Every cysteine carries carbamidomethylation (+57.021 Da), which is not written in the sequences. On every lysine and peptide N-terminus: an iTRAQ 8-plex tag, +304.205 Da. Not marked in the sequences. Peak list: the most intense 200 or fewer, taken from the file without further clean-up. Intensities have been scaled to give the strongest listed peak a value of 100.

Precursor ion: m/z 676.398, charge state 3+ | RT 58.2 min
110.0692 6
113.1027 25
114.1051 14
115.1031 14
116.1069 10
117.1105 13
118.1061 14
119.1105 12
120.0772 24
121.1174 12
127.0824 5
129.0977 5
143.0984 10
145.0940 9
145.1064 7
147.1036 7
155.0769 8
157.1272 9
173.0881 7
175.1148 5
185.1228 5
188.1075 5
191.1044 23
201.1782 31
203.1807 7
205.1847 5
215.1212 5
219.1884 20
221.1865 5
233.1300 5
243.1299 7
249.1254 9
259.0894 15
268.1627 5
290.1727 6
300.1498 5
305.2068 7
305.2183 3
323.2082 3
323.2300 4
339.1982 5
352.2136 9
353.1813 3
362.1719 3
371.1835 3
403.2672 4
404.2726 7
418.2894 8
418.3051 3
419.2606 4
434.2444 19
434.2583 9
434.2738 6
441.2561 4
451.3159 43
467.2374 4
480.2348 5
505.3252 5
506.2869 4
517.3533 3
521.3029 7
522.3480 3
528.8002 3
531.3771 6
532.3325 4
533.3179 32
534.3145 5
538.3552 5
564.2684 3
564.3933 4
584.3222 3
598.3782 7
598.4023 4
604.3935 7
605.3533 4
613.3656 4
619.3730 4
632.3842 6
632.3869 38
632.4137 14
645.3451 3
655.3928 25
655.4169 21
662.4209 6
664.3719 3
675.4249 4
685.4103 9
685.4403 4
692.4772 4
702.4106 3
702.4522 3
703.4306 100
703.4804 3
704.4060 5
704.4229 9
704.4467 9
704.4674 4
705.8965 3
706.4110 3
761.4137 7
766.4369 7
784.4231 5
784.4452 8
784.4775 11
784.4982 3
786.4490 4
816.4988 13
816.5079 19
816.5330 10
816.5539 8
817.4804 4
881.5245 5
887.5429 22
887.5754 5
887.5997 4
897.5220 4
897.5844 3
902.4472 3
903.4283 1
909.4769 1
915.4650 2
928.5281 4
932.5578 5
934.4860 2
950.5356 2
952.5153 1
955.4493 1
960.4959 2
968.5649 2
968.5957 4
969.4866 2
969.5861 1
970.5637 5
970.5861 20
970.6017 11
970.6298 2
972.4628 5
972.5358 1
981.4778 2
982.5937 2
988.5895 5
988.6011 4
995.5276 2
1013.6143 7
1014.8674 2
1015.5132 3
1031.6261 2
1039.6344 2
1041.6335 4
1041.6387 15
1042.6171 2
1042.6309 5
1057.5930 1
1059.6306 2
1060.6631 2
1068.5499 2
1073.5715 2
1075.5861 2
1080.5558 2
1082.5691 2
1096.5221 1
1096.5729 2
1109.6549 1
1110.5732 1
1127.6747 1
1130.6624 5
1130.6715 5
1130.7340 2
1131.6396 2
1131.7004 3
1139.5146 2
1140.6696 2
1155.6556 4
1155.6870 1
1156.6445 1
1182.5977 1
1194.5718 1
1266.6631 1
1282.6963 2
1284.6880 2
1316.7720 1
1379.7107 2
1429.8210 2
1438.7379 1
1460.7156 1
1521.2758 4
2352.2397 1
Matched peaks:
* 451.3159 = y(1) +K
* 598.3782 = y(2) +F
* 655.4169 = y(3) +G
* 784.4452 = y(4) +E
* 897.5220 = y(5) +L
* 968.5649 = y(6) +A
* 1140.6696 = y(8) +TA
* 434.2583 = b(1) +E
* 533.3179 = b(2) +V
* 632.3869 = b(3) +V
* 703.4306 = b(4) +A
* 816.5079 = b(5) +I
* 887.5429 = b(6) +A
* 988.6011 = b(7) +T
* 1059.6306 = b(8) +A
* 1130.6715 = b(9) +A
* 1429.8210 = b(12) +LEG
* 766.4369 = y(4)-H2O
* 685.4103 = b(4)-H2O
* 970.5861 = b(7)-H2O
* 1041.6335 = b(8)-H2O
* 505.3252 = a(2)
* 604.3935 = a(3)
* 675.4249 = a(4)
* 113.1027 = reporter
* 114.1051 = reporter
* 115.1031 = reporter
* 116.1069 = reporter
* 117.1105 = reporter
* 118.1061 = reporter
* 119.1105 = reporter
* 121.1174 = reporter
* 1042.6309 = b(8)-H2O 13C
Candidate sequences:
  EVVAIATAALEGFK, almost certain, 99%
Mods: only the fixed ones
Calculated mass: 2026.1924 Da
Matched intensity: 39%
Backbone bonds with an ion: 13 of 13
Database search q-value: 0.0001
Precursor neutral mass: 2026.172 Da
Stretches of unproven order: none

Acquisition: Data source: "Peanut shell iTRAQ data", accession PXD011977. Sample from Arachis hypogaea. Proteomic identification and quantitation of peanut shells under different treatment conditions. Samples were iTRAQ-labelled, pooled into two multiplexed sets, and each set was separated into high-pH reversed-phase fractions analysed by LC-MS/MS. Experimental condition: run type: fraction series; material: shell; extract: high-pH reversed-phase peptide fraction; itraq channels: mixed treatment conditions. The enzyme used for digestion was trypsin. The measurements were made on TripleTOF 5600.